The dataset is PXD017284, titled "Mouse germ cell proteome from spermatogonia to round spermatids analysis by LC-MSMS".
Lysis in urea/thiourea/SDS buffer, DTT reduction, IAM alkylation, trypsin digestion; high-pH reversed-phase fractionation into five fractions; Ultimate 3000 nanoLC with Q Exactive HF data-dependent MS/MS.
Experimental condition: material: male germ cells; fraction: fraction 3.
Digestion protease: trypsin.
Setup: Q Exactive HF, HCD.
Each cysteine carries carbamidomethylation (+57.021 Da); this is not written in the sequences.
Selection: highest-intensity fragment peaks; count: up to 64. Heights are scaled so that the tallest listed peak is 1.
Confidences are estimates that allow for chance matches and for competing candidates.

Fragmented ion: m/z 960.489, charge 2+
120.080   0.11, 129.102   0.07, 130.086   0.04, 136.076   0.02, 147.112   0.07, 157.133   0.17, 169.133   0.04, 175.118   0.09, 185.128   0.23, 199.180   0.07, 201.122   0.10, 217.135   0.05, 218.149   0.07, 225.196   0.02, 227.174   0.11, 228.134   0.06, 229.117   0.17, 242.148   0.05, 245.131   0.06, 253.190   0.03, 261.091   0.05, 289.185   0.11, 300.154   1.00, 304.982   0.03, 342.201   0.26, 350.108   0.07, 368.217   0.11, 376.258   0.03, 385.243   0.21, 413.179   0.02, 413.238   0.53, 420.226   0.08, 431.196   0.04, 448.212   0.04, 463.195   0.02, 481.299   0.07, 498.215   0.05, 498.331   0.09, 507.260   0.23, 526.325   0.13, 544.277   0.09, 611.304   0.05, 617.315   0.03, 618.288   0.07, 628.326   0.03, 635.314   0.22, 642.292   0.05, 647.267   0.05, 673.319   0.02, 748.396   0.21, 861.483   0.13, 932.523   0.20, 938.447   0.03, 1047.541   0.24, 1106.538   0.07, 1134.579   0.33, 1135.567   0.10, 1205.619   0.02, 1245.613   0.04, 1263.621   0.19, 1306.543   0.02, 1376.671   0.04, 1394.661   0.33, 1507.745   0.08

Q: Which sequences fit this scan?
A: ALDLLMESN[+0.9840]AIIQSMAAK, 99%

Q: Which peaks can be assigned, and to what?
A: 129.102 y1-H2O, 130.086 y1-NH3, 147.112 y1, 157.133 a2, 185.128 b2, 199.180 int LL-CO, 201.122 y2-NH3, 217.135 int LM-CO, 218.149 y2, 227.174 int LL, 229.117 int LD, 242.148 int IQ, 245.131 int LM, 261.091 int ME, 289.185 y3, 300.154 b3, 342.201 int LDL, 385.243 a4, 413.238 b4, 420.226 y4, 507.260 y5, 526.325 b5, 618.288 y6-NH3, 635.314 y6, 748.396 y7, 861.483 y8, 932.523 y9, 1047.541 y10, 1134.579 y11, 1245.613 y12-H2O, 1263.621 y12, 1394.661 y13, 1507.745 y14